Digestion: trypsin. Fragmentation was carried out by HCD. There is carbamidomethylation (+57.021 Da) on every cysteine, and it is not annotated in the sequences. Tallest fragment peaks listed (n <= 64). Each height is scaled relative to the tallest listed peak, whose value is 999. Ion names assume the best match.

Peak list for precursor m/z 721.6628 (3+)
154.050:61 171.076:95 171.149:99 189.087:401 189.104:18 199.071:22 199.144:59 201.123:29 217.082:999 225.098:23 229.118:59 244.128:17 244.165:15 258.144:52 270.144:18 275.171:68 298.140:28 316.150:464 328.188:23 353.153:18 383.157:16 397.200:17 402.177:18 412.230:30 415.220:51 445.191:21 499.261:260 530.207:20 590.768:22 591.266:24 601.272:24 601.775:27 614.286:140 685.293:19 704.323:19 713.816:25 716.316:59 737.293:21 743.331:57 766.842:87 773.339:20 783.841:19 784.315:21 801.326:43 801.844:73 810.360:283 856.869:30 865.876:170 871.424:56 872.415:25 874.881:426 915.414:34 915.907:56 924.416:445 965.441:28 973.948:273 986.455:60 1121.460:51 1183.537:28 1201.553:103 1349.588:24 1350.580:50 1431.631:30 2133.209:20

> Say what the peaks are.
275.17 -> y2, 412.23 -> y3, 499.26 -> y4, 614.29 -> y5, 743.33 -> y6, 871.42 -> y7, 986.46 -> y8, 1201.55 -> y10, 601.27 -> y10^2, 1431.63 -> y12, 716.32 -> y12^2, 766.84 -> y13^2, 810.36 -> y14^2, 874.88 -> y15^2, 924.42 -> y16^2, 973.95 -> y17^2, 217.08 -> b2, 316.15 -> b3, 415.22 -> b4, 258.14 -> y2-17, 1183.54 -> y10-18, 801.84 -> y14-17^2, 865.88 -> y15-18^2, 915.41 -> y16-18^2, 915.91 -> y16-17^2, 965.44 -> y17-17^2, 199.07 -> b2-18, 298.14 -> b3-18, 189.09 -> a2, 171.15 -> VV-28 internal, 199.14 -> VV internal, 201.12 -> EV-28 internal, 225.10 -> SH internal, 229.12 -> EV internal, 244.13 -> DK internal, 328.19 -> EVV internal, 601.78 -> y10^2+i

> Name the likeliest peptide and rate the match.
SEVVESTTESQDKEN[Deamidated]SHQK - 99%

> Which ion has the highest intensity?
At m/z 217.082 the ion is b2, which denotes the first 2 residues (SE), charge 1+.

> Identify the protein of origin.
Telomere-associated protein RIF1 (RIF1, Q5UIP0), residues 1422 to 1440.

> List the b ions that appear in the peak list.
b2, b3 and b4.